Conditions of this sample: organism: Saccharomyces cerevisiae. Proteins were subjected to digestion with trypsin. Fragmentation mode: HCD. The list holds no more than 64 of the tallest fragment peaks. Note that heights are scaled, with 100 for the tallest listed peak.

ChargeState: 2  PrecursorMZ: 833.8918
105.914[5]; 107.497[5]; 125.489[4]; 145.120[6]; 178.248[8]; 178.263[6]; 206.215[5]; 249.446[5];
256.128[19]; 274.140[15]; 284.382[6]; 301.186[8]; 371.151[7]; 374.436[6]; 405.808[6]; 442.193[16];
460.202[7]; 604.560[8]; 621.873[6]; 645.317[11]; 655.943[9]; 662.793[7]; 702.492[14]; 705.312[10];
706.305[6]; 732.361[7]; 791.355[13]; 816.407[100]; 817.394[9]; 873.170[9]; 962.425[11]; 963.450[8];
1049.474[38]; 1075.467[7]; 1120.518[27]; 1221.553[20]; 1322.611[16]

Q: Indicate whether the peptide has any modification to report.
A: Nope.

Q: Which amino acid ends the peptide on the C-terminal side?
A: Lysine, i.e. K.

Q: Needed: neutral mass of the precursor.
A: 1665.769 Da, from (m/z − 1.00728) × 2.

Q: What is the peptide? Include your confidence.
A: SSVATTASTESSEQGPK
Probability correct: 99%

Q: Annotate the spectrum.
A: y3 (301.186), y6 (645.317), y7 (732.361), y9 (962.425), y10 (1049.474), y11 (1120.518), y12 (1221.553), y13 (1322.611), b3 (274.140), b3-H2O (256.128)

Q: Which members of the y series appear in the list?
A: y3, y6, y7, y9, y10, y11, y12 and y13.

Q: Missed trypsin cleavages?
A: No site was missed.

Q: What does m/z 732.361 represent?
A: The ion at m/z 732.361 is y7, corresponding to the last 7 residues (SSEQGPK), charge 1+.

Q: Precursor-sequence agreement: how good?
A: The expected m/z is 833.8919, making the error -0.2 ppm.